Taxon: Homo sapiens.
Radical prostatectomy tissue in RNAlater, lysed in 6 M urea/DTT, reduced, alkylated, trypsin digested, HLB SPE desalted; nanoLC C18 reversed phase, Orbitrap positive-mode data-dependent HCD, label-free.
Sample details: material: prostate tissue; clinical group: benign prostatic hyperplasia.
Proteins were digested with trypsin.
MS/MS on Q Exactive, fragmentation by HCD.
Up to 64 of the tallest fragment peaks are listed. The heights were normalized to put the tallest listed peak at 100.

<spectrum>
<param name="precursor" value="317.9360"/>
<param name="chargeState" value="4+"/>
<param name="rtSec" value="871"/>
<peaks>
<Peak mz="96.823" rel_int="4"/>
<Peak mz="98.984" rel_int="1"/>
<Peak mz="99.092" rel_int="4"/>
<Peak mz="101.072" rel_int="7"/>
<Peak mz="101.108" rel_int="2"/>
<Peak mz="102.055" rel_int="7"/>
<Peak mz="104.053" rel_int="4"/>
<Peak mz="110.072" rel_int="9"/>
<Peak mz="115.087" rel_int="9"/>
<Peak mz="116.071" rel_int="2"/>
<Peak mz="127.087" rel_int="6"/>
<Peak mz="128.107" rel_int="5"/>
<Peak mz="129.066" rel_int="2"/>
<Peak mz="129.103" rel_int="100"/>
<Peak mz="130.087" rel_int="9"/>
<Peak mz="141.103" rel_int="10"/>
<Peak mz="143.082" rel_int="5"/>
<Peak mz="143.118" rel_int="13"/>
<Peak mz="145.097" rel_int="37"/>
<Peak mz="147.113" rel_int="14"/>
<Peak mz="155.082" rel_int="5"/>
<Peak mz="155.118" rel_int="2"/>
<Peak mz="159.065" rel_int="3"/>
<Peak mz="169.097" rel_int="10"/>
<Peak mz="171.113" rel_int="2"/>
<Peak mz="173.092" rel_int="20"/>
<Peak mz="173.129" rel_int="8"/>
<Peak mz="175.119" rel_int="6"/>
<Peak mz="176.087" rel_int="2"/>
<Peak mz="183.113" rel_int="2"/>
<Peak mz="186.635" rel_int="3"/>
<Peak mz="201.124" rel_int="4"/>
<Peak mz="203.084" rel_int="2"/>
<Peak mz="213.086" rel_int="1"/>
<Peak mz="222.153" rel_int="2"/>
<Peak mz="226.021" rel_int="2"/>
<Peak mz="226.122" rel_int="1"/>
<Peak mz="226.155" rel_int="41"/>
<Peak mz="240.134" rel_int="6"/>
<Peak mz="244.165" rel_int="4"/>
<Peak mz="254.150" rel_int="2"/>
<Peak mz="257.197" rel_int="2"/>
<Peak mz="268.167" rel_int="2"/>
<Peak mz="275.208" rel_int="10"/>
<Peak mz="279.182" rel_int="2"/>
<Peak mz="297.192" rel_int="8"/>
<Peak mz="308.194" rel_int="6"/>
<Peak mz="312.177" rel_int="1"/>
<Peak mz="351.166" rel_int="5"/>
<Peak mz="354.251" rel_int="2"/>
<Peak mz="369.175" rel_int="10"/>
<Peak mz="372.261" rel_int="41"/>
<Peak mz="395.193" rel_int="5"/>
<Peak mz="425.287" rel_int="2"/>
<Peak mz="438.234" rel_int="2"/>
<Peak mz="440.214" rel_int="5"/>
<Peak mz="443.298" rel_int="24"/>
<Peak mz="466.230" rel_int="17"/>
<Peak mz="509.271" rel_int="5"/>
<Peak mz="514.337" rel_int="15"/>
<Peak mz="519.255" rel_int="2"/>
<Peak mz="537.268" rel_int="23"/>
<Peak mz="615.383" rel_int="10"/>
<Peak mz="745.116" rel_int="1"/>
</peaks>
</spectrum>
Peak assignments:
147.11  y1
275.21  y2
372.26  y3
186.64  y3^2+
443.30  y4
222.15  y4^2+
514.34  y5
615.38  y6
308.19  y6^2+
129.10  y1-H2O
130.09  y1-NH3
257.20  y2-H2O
354.25  y3-H2O
425.29  y4-H2O
369.18  b3-H2O
466.23  b4-H2O
537.27  b5-H2O
102.06  a1
240.13  int. AAP
268.17  int. PAV
297.19  int. KPA
101.11  immonium K
Candidates, best first:
1. EEKPAVTAAPKK (confident, 99%)
Modifications: none | Mass error: +1.0 ppm | Share of listed intensity explained: 55% | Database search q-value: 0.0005 | Protein match: Alpha-crystallin B chain (CRYAB, P02511) | Residues: 164-175 | Neutral mass: 1267.715 Da | Residues whose order the peaks leave open: E1-V6